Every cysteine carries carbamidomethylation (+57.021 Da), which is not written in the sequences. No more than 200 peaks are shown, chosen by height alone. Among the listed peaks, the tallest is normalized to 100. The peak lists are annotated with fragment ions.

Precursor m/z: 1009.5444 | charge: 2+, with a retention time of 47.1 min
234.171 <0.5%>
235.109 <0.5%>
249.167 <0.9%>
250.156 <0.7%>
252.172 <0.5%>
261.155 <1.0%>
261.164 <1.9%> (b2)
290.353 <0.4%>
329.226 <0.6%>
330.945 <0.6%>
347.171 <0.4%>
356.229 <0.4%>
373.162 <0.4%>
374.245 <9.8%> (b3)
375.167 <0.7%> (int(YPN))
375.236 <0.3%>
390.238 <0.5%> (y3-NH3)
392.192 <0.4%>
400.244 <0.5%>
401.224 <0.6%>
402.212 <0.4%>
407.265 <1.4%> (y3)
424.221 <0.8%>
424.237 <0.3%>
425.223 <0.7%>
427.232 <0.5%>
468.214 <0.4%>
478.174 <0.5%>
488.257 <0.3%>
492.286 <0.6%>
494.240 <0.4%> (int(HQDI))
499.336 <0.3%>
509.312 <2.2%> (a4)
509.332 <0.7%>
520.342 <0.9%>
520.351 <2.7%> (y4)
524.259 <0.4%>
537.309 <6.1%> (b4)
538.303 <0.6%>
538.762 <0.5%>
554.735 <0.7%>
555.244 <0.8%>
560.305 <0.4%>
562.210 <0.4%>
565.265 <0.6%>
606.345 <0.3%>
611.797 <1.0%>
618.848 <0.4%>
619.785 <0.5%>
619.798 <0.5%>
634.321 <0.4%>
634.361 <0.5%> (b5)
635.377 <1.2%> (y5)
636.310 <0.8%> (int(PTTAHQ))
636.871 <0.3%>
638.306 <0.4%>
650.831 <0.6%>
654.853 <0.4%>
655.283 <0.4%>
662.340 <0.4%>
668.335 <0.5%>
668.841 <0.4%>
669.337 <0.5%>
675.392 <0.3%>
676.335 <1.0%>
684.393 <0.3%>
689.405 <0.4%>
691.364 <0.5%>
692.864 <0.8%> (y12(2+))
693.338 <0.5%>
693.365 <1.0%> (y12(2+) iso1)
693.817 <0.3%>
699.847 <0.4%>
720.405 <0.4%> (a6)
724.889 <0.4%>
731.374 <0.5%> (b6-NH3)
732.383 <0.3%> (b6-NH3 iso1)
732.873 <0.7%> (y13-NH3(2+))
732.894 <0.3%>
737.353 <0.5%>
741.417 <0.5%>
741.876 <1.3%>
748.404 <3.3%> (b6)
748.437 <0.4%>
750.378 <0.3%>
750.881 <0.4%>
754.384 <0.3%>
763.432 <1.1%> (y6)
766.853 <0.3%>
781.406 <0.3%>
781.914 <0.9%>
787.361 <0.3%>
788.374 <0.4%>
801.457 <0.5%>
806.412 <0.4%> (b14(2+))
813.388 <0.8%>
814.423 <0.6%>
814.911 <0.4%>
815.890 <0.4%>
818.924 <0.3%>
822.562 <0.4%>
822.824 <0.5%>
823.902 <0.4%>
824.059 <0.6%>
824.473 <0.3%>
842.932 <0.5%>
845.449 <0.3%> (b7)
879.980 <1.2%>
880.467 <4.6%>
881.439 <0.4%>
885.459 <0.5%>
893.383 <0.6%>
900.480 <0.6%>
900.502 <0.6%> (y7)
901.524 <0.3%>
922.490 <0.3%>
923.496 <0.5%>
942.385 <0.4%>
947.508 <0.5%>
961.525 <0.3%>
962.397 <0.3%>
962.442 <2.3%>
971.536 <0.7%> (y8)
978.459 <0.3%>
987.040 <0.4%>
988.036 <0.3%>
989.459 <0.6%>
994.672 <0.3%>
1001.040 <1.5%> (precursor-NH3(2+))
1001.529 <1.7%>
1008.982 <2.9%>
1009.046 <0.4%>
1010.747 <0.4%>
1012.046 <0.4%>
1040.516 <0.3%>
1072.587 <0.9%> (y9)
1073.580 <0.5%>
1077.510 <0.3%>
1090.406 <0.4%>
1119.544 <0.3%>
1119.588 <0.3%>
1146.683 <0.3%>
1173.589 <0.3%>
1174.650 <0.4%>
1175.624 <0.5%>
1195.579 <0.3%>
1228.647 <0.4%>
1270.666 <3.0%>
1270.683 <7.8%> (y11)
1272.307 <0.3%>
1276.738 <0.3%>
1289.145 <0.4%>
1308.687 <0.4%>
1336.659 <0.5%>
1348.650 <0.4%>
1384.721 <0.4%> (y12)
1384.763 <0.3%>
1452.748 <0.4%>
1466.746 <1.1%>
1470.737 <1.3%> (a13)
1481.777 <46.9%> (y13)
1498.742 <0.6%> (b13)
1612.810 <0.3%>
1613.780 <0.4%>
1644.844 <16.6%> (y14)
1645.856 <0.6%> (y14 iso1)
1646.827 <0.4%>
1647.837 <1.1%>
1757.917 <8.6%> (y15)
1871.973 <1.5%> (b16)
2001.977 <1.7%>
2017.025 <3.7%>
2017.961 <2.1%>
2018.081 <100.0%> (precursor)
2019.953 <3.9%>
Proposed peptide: FIIYPNPTTAHQDIFIK (very strong, 99%)
Molecular formula: C97H144N22O25 | Calculated monoisotopic mass: 2017.0673 Da | Share of listed intensity explained: 72% | Backbone bonds with an ion: 14 of 16 | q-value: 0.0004 | Neutral mass: 2017.074 Da | Specificity: one end was not made by the enzyme | Stretches of unproven order: F1-I2, F15-I16

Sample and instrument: Biological source: Chryseobacterium nematophagum. The sample: material: culture supernatant (secreted proteins); genotype: wild type; time: overnight culture; extract: TCA precipitation. Enzymatic digestion was performed using trypsin. Analysis was carried out on timsTOF HT.